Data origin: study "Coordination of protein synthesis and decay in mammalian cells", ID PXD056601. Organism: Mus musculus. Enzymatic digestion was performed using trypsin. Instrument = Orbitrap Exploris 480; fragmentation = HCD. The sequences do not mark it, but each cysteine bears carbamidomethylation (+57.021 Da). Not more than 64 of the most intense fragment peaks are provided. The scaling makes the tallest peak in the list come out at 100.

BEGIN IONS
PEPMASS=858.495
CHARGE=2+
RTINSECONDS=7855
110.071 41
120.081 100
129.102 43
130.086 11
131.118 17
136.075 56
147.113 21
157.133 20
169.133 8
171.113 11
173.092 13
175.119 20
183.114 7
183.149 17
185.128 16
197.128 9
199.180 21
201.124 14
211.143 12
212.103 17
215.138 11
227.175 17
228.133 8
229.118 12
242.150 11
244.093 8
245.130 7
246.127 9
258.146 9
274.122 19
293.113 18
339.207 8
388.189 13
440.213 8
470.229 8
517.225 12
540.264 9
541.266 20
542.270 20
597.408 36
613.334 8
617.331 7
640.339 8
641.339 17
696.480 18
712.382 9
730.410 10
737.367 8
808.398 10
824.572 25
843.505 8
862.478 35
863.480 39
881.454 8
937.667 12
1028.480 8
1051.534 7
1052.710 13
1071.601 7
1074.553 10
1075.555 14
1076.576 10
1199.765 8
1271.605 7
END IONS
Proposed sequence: (-17.03)-QLYEFDIKVPLLVR, probability 90%
Calculated mass: 1714.9658 Da
Explained intensity: 30%
Bond coverage: 7 of 13
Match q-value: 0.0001
Precursor neutral mass: 1714.975 Da
Order not fixed by the main ion series: Q1-Y3, F5-D6, P10-V13
Marked peaks: y1 = 175.119 | y5 = 597.408 | y6 = 696.480 | y7 = 824.572 | y8 = 937.667 | y10 = 1199.765 | b3 = 388.189 | b4 = 517.225 | a2 = 197.128 | immonium F = 120.081 | immonium Y = 136.075